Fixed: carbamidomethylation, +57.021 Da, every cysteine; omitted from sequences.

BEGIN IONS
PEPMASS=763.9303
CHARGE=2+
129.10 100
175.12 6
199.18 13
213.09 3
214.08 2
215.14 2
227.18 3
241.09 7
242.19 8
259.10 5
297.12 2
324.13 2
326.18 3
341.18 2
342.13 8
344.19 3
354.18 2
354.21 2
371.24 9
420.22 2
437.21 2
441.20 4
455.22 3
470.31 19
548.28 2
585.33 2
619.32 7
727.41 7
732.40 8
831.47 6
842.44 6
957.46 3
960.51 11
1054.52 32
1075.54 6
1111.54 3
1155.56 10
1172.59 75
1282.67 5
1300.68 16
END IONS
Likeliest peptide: LLKPDEVLAQSGTR
Certainty: 99%
Modifications: none; Calculated mass: 1525.8464 Da; Mass error: -0.2 ppm; Share of listed intensity explained: 46%; Cleavages seen: 10 of 13; Order not shown by the fragments: S11-T13
Explained peaks: y1+ = 175.12 | a2+ = 199.18 | PD internal = 213.09 | b2+ = 227.18 | LK internal = 242.19 | KPD internal = 341.18 | y4+ = 420.22 | PDEV internal = 441.20 | y5+ = 548.28 | y6+ = 619.32 | y7+ = 732.40 | y8+ = 831.47 | y9+ = 960.51 | y10+ = 1075.54 | y11-NH3+ = 1155.56 | y11+ = 1172.59 | y12-H2O+ = 1282.67 | y12+ = 1300.68

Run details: Organisms in this study: Spodoptera frugiperda and Trichoplusia ni. The proteins were cleaved with trypsin. Charge deconvolution was applied to those fragments whose charge was readable.